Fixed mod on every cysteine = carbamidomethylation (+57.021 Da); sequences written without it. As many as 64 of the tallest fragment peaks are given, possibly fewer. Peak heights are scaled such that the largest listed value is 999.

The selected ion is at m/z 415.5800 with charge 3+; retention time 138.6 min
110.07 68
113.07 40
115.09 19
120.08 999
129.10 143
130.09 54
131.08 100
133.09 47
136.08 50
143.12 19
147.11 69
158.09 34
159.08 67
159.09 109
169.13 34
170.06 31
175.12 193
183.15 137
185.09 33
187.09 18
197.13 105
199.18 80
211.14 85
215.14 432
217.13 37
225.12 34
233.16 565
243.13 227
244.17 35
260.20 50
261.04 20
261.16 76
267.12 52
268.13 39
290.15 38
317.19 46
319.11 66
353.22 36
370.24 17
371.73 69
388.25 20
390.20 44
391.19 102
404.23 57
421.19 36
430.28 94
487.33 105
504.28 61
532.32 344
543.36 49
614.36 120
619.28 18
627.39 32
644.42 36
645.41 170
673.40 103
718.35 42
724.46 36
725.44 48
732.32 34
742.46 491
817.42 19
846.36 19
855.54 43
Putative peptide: FIELPLTQRK, 0.90
Mods: none; Molecular formula: C58H97N15O15; Error: -8.6 ppm; Matched intensity: 63%; Source protein: rRNA N(6)-adenosine-methyltransferase ZCCHC4 (ZCCHC4, Q9H5U6); Location: 114-123; Taxon: Homo sapiens; Order taken from the database: F1-I2, T7-R9
Explained peaks: y1 (147.11) | y4 (532.32) | y5 (645.41) | y6 (742.46) | y6²⁺ (371.73) | y7 (855.54) | b2 (261.16) | b3 (390.20) | y1-H2O (129.10) | y1-NH3 (130.09) | y5-H2O (627.39) | a2 (233.16) | internal-LP-CO (183.15) | internal-LT-H2O (197.13) | internal-LP (211.14) | internal-LT (215.14) | internal-IE-H2O (225.12) | internal-IE (243.13) | imm F (120.08)

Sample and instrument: The sample was obtained from Homo sapiens. Sample details: strain: HEK293T; material: cells; method: Q Exactive, data-dependent MS/MS. Digested with trypsin. Fragmentation mode: HCD.